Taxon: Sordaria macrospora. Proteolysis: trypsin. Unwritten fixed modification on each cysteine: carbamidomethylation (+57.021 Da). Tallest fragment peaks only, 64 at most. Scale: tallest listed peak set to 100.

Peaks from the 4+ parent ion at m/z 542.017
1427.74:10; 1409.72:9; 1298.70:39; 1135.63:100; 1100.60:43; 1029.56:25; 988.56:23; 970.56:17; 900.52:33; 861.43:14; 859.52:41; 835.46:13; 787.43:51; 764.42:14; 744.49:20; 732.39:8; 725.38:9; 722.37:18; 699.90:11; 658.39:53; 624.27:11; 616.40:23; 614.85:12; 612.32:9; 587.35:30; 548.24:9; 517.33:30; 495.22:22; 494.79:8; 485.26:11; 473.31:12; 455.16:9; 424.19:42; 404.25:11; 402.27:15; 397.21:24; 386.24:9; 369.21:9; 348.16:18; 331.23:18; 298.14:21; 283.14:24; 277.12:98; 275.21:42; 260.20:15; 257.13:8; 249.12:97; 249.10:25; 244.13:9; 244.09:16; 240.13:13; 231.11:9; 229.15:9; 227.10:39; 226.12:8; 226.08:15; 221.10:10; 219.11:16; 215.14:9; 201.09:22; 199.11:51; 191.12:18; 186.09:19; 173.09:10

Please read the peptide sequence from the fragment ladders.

A neutral mass of 2164.039 Da follows from the precursor at m/z 542.017 with charge 4+.

Start at 19.018 (water plus a proton) and follow the y series from the C-terminus:
y2 275.21: +256.19 = a gap consistent with K + K
y3 404.25: +129.04 = E
y4 517.33: +113.08 = L/I
y5 616.40: +99.07 = V
y6 744.49: +128.09 = K
y7 859.52: +115.03 = D
y8 988.56: +129.04 = E
y9 1135.63: +147.07 = F
y10 1298.70: +163.07 = Y
y11 1427.74: +129.04 = E
From the final y ion to the full peptide (MH+): 737.31 = an unread stretch

From the N-terminus, the b series, with one proton (1.007) as its origin:
b2 277.12: +276.11 = possibly E + F
b3 424.19: +147.07 = F
b4 495.22: +71.03 = A
b5 624.27: +129.05 = E

From b 624.27, y 1427.74 and the neutral mass: 114.04 = N

Partial sequence: <276.11>FAENEYFEDKVLE<256.19>. Leu and Ile weigh the same, so both are written L.

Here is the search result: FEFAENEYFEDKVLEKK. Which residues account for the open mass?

The gap of 276.11 is FE, calculated 276.111.
The gap of 256.19 is KK, calculated 256.190.
Total: 2164.036 Da calculated, 2164.039 Da from the precursor.

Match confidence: 99%
Marked peaks: 173.09 internal AE-CO, 191.12 internal FA-CO, 201.09 internal AE, 219.11 internal FA, 226.08 internal EN-H2O, 244.09 internal EN, 244.13 internal DK, 249.12 a2, 275.21 y2, 277.12 b2, 348.16 internal EFA, 386.24 y3-H2O, 404.25 y3, 424.19 b3, 494.79 y8^2, 495.22 b4, 517.33 y4, 616.40 y5, 624.27 b5, 744.49 y6, 859.52 y7, 970.56 y8-H2O, 988.56 y8, 1135.63 y9, 1298.70 y10, 1409.72 y11-H2O, 1427.74 y11